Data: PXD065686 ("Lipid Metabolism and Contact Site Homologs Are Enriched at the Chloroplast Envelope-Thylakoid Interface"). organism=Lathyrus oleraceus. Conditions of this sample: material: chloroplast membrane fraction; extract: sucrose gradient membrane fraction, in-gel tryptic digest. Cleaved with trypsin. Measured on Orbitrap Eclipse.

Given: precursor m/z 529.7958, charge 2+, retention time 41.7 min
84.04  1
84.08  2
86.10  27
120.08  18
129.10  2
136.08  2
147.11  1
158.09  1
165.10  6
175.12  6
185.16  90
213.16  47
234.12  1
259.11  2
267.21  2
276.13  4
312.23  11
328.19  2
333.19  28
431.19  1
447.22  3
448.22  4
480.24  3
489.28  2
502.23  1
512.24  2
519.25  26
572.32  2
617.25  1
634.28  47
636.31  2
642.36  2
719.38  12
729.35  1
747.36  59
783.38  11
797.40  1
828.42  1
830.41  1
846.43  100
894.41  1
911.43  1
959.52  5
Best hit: VIVLDADGTR
Estimated confidence: confident
PTMs: none; Formula: C45H79N13O16; Calculated mass: 1057.5768 Da; Error: +0.3 ppm; Intensity explained: 84%; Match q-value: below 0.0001; Protein match: Rhodanese domain-containing protein (KIW84_052980, A0A9D4WRC5); Protein's organism: Pisum sativum; Residues the ladder does not order: G8-T9
What each peak is: 86.10 = imm L/I, 158.09 = y1-NH3, 175.12 = y1, 185.16 = a2, 213.16 = b2, 312.23 = b3, 328.19 = int. VLD, 333.19 = y3, 431.19 = y4-NH3, 448.22 = y4, 502.23 = y5-NH3, 519.25 = y5, 617.25 = y6-NH3, 634.28 = y6, 729.35 = y7-H2O, 747.36 = y7, 828.42 = y8-H2O, 846.43 = y8, 959.52 = y9